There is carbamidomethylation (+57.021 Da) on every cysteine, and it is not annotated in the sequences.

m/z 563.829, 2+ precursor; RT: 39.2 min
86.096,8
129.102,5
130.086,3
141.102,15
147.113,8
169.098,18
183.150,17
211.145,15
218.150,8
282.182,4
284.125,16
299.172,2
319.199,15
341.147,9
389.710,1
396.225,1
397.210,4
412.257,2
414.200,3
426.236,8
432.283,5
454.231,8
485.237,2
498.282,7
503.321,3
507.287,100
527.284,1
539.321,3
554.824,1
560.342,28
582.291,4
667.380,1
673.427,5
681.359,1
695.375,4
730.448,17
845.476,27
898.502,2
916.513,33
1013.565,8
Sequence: LPADGIGAITAK [confident, 99%]
PTMs: none | Monoisotopic mass: 1125.6394 Da | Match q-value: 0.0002 | Cleavage: one end was not made by the enzyme
Fragment ions: 86.096 imm. L/I, 129.102 y1-H2O, 130.086 y1-NH3, 141.102 int PA-CO, 147.113 y1, 169.098 int PA, 183.150 a2, 211.145 b2, 218.150 y2, 282.182 b3, 284.125 int PAD, 299.172 int GIGA, 319.199 y3, 341.147 int PADG, 397.210 b4, 426.236 a5, 432.283 y4, 454.231 b5, 498.282 y11-H2O++, 503.321 y5, 507.287 y11++, 554.824 p-H2O++, 560.342 y6, 667.380 a8, 673.427 y7, 695.375 b8, 730.448 y8, 845.476 y9, 898.502 y10-H2O, 916.513 y10, 1013.565 y11

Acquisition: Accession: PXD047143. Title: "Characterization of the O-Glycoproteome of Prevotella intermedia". Sample from Prevotella intermedia ATCC 25611 = DSM 20706. Experimental condition: strain: ATCC 25611. Protein cleavage by trypsin. The peptides were measured on Orbitrap Fusion Lumos.